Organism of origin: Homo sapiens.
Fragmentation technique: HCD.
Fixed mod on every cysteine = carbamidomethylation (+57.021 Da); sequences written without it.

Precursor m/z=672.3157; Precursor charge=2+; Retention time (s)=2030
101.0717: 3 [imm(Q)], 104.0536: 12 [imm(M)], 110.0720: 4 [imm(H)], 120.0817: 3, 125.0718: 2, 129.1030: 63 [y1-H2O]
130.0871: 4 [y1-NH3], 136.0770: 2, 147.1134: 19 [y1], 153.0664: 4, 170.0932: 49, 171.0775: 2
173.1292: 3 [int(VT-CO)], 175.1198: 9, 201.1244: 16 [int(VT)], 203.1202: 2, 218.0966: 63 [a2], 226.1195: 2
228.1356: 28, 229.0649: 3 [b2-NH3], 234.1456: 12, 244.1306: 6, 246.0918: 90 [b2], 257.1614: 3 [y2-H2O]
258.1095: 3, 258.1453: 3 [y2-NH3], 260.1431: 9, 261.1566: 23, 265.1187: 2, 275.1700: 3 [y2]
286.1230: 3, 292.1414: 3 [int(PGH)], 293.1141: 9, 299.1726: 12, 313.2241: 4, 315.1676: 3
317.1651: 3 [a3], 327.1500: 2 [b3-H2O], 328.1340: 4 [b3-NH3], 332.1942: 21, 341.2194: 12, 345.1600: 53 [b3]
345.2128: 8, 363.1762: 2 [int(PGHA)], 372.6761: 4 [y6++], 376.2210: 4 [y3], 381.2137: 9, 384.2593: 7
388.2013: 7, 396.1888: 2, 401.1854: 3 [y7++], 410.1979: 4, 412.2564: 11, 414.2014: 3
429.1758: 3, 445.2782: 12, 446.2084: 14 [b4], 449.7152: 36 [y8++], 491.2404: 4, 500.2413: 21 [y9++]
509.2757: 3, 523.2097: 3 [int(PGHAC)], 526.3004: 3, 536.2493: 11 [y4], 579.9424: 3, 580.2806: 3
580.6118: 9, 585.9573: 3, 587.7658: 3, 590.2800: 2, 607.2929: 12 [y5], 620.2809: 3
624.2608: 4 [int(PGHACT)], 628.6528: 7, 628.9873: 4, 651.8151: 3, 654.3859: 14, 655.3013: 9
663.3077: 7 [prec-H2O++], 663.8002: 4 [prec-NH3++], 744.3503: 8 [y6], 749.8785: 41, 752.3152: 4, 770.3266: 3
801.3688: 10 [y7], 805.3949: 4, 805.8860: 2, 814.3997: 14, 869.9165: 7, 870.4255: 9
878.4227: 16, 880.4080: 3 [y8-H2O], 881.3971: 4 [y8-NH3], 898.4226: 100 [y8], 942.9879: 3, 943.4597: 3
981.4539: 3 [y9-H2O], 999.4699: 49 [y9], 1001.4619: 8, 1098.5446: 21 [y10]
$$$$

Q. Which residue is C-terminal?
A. That is lysine (K).

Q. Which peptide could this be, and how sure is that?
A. NMVTPGHACTQK
Chance of being right: 99%
Next best: none